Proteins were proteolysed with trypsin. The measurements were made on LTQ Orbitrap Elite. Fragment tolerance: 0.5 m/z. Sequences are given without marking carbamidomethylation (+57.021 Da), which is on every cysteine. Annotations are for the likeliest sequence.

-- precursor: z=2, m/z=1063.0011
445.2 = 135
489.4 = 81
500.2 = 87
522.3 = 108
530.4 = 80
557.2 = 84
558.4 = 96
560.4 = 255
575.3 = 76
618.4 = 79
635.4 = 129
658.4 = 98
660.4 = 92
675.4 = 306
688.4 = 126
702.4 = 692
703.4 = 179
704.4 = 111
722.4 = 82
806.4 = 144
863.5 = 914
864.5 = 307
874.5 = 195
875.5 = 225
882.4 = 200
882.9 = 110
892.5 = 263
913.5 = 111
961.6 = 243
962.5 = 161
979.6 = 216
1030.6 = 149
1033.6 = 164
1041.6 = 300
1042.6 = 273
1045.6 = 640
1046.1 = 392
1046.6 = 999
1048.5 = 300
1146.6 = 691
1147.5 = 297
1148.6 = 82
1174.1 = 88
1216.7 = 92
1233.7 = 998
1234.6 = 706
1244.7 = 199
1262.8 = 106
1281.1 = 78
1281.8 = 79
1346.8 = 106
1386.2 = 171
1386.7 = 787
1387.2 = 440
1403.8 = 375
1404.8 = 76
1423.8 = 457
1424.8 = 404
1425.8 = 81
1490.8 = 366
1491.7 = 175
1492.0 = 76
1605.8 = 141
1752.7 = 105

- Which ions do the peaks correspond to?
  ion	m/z
y4	445.2
y5 +D	560.4
y6 +D	675.4
y7 +M	806.4
y8 +G	863.5
y9 +V	962.5
y10²⁺ +P	530.4
y11 +S	1146.6
y12 +S	1233.7
y13 +L	1346.8
y14 +G	1403.8
y14²⁺	702.4
y15 +S	1490.8
y16 +D	1605.8
b5	635.4
b6 +S	722.4
b8 +GL	892.5
b9 +S	979.6
b12 +SPV	1262.8
y6-NH3	658.4
y14-NH3	1386.7
b5-NH3	618.4
b8-H2O	874.5
b8-NH3	875.5
b9-H2O	961.6
b10-H2O	1048.5
b12-H2O	1244.7
y8 iso1	864.5
y11 iso1	1147.5
y12 iso1	1234.6
y14 iso1	1404.8
y15 iso1	1491.7

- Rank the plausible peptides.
  LCVFDSGLSSPVGMDDNALK
Match probability: 99%
Alternatives: none in contention